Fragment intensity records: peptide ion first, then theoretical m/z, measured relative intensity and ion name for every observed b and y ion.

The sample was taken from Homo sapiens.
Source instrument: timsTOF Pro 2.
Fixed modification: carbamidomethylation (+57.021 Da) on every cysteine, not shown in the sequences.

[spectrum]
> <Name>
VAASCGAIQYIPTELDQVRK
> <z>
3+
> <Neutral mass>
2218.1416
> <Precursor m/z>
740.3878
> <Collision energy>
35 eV
M/Z       Abundance label
329.182   92        b4
489.213   459       b5
494.775   239       y8++
530.341   257       y4
543.301   440       y9++
546.234   330       b6
599.843   358       y10++
617.271   248       b7
645.368   284       y5
681.375   605       y11++
730.355   119       b8
745.404   587       y12++
758.452   266       y6
858.414   495       b9
865.975   138       y15++
887.495   440       y7
945.991   349       y16++
988.542   101       y8
989.507   633       y17++
1021.477  440       b10
1025.025  257       y18++
1060.544  211       y19++
1085.595  1000      y9
1134.561  101       b11
1198.679  220       y10
1361.742  303       y11
1489.801  211       y12
1602.885  193       y13

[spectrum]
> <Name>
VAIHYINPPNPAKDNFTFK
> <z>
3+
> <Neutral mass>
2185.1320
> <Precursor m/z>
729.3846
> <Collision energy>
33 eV
M/Z       Abundance label
284.197   142       b3
294.181   226       y2
395.229   129       y3
406.227   432       b7++
421.256   239       b4
450.235   361       y7++
454.753   529       b8++
534.280   413       y9++
542.297   361       y4
560.301   555       b10++
584.319   155       b5
591.301   503       y10++
608.827   84        b11++
639.828   323       y11++
656.340   194       y5
688.354   1000      y12++
697.403   445       b6
745.375   368       y13++
771.367   174       y6
801.917   374       y14++
811.446   394       b7
883.449   316       y15++
896.462   155       b16++
908.499   297       b8
946.986   271       b17++
951.979   239       y16++
970.499   342       y8
1044.039  65        y18++
1067.552  161       y9
1119.595  277       b10
1181.595  200       y10
1278.648  65        y11
1375.700  71        y12

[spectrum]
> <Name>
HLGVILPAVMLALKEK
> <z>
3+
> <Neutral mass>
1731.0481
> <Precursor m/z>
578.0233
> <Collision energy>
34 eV
M/Z       Abundance label
276.155   1000      y2
308.172   651       b3
407.240   379       b4
501.804   712       y9++
517.334   379       y4
520.324   394       b5
588.372   197       y5
633.408   348       b6
701.456   348       y6
801.498   151       b8
832.496   151       y7
1002.602  333       y9
1099.654  818       y10

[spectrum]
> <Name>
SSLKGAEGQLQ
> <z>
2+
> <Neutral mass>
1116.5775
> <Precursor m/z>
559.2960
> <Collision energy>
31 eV
M/Z       Abundance label
260.160   796       y2
288.155   241       b3
416.250   796       b4
445.241   426       y4
473.272   204       b5
544.309   852       b6
574.283   204       y5
673.352   463       b7
830.437   426       y8
858.432   1000      b9
943.521   500       y9
971.516   204       b10

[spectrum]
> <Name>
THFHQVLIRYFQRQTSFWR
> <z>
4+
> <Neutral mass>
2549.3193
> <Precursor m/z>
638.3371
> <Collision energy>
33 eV
M/Z       Abundance label
361.198   1000      y2
386.182   500       b3
508.267   500       y3
628.320   95        y9++
648.354   561       b10++
844.444   112       y12++
980.506   371       y7

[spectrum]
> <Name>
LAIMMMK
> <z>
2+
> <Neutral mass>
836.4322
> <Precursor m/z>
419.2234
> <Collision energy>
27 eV
M/Z       Abundance label
278.153   564       y2
409.194   361       y3
540.234   1000      y4
653.318   687       y5
724.355   252       y6

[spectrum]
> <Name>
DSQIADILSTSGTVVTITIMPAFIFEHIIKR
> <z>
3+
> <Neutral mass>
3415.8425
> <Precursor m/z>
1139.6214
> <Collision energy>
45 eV
M/Z       Abundance label
303.214   409       y2
331.125   277       b3
444.209   987       b4
515.246   403       b5
529.382   365       y4
630.273   321       b6
666.441   201       y5
685.901   189       y11++
743.357   880       b7
751.421   371       y12++
795.484   258       y6
807.963   201       y13++
856.441   465       b8
915.029   340       y15++
943.473   63        b9
965.553   63        y16++
1015.087  164       y17++
1044.521  132       b10
1064.621  76        y18++
1115.145  220       y19++
1131.553  289       b11
1143.656  1000      y20++
1187.172  396       y21++
1237.696  472       y22++
1273.742  296       y10
1281.212  572       y23++
1289.622  182       b13
1337.754  371       y24++
1370.794  145       y11
1394.296  170       y25++
1451.809  333       y26++
1487.328  258       y27++
1501.835  63        y12
1543.870  76        y28++

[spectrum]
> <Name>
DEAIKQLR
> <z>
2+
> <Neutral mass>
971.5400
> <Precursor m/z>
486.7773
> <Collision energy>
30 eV
M/Z       Abundance label
245.077   598       b2
288.203   196       y2
316.114   446       b3
416.262   685       y3
544.357   1000      y4
557.293   54        b5
657.441   408       y5
728.478   234       y6